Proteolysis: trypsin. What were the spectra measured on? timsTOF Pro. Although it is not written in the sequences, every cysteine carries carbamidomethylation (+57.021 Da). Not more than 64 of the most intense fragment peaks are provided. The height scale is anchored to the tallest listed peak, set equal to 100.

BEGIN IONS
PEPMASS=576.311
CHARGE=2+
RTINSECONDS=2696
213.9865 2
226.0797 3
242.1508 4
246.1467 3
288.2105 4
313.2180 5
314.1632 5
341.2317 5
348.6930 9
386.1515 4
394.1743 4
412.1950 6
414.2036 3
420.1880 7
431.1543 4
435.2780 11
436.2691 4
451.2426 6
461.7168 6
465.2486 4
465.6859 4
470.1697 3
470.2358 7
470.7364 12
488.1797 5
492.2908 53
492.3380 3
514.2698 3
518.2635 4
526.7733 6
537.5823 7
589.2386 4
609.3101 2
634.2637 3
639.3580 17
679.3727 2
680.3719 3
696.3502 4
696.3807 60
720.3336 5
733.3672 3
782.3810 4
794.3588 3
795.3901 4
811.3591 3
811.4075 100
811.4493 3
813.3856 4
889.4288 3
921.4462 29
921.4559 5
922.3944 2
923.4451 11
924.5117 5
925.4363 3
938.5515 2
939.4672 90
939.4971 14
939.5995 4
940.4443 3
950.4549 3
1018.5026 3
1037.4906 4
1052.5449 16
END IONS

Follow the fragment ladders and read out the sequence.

Precursor m/z 576.311 at 2+ works out to 1150.607 Da neutral mass.

y ions, from the C-terminus, starting at water plus a proton (19.018):
y 492.2908: +473.2730 = a stretch of undetermined residues
y 639.3580: +147.0672 = F
y 696.3807: +57.0227 = G
y 811.4075: +115.0268 = D
y 939.4672: +128.0597 = Q
y 1052.5449: +113.0777 = L/I
Remainder from the last y ion to MH+: 99.07 = V

These steps get as far as VLQDGF<gap 473.2730>, leaving the gaps open. Any L could be I.

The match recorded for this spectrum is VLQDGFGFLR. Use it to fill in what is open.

473.2730 = GFLR (calculated 473.275)
Whole peptide: calculated 1150.613 Da, measured 1150.607.

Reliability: confident
Explained peaks: y4 492.2908, y5 639.3580, y6 696.3807, y6^2 348.6930, y7 811.4075, y8 939.4672, y8^2 470.2358, y9 1052.5449, y9^2 526.7733, y8-H2O 921.4559, y9-NH3^2 518.2635, a3 313.2180, int LQ 242.1508, int FGFL 465.2486